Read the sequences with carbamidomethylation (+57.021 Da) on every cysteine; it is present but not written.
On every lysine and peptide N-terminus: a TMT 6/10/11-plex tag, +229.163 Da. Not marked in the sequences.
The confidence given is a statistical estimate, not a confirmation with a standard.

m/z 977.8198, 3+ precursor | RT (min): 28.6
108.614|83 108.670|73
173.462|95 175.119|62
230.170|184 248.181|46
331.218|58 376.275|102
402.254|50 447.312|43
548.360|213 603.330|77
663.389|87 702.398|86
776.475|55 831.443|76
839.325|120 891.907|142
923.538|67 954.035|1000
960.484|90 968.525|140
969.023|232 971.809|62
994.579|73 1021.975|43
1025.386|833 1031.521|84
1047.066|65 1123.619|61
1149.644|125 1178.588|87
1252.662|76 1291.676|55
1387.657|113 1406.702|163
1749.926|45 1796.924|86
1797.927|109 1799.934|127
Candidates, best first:
- SCCSDADPSTKDFLLQQTMLR - 0.90
Elemental formula: C117[13C]8H205N31[15N]2O41S3 | Matched intensity: 49% | Bond coverage: 5 of 20 | Protein: Lactoylglutathione lyase (GLO1, Q04760) | Position in protein: 18-38 | Taxon: Homo sapiens | Measured neutral mass: 2930.438 Da | Specificity: one end was not made by the enzyme
Peak labels: y(1) at 175.12, cleaved tag at 230.17, b(5) at 839.33, b(12)^2 at 891.91, y(14)^2 at 954.04, precursor-H2O^3 at 971.81, b(14)^2 at 1021.98, b(7) at 1025.39, y(16)^2 at 1047.07, y(9) at 1149.64

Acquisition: The sample was taken from Homo sapiens. Conditions of this sample: material: sperm from semen; clinical group: normal. The protease used was trypsin. The measurements used Orbitrap Fusion as the mass spectrometer and HCD for fragmentation.